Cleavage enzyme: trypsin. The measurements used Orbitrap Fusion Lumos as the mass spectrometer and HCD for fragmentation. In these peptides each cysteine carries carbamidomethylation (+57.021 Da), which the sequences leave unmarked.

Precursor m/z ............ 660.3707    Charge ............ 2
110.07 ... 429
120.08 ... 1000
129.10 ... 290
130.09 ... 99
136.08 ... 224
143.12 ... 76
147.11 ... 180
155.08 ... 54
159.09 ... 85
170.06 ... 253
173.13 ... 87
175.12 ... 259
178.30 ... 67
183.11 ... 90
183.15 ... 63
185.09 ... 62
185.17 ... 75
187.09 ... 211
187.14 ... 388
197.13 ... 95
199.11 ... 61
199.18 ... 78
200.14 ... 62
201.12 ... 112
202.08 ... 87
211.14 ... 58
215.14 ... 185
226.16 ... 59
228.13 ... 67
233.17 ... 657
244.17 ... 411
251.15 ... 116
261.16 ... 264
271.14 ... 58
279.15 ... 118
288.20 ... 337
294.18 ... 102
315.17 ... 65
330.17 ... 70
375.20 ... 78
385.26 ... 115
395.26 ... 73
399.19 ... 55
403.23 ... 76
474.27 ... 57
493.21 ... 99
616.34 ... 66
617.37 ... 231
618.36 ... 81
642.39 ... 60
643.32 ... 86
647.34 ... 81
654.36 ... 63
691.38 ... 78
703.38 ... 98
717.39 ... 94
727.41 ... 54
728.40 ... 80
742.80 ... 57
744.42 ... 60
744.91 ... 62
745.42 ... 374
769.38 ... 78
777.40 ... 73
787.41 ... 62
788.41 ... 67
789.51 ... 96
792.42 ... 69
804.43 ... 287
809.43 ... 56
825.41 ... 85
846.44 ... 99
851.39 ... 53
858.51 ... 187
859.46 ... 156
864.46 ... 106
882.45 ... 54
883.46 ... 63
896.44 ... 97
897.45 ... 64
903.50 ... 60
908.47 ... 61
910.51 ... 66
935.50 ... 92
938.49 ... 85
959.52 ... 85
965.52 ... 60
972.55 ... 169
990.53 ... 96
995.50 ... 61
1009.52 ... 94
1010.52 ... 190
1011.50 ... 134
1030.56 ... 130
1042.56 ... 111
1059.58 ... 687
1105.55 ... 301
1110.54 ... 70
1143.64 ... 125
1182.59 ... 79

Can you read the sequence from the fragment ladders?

The precursor is at m/z 660.3707, its charge is 2+, and its neutral mass is 1318.727 Da.

The y series goes from the C-terminus, and its starting value is water plus a proton (19.018):
y1 175.12: +156.10 = R
y2 288.20: +113.08 = L/I
y3 403.23: +115.03 = D
y5 617.37: +214.14 = maybe L/I + T; order not shown
y6 745.42: +128.05 = Q
y7 858.51: +113.09 = L/I
y8 972.55: +114.04 = N
y9 1059.58: +87.03 = S
Delta (MH+ - last y): 260.15 = maybe F + L/I; order not shown

Reading from the N-terminal end, the b series starts at a proton (1.007):
b2 261.16: +260.15 = maybe F + L/I; order not shown
b? 703.38: +442.22 = an unread stretch
b? 804.43: +101.05 = T

The complement of y 403.23 lies 113.08 from b 804.43: L/I

Sequence with mass gaps: <260.15>SNLQTLDLR. Mass does not tell L from I, so L stands for either.

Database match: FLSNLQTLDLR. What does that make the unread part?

FL accounts for the 260.15 gap (calc. 260.152).
Whole peptide: calculated 1318.725 Da, measured 1318.727.

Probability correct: 99%
Peak identities:
120.08 immonium F
175.12 y(1)
233.17 a(2)
261.16 b(2)
288.20 y(2)
315.17 int(LSN)
330.17 int(TLD)
403.23 y(3)
617.37 y(5)
703.38 b(6)
727.41 y(6)-H2O
745.42 y(6)
787.41 b(7)-NH3
804.43 b(7)
858.51 y(7)
972.55 y(8)
1042.56 y(9)-NH3
1059.58 y(9)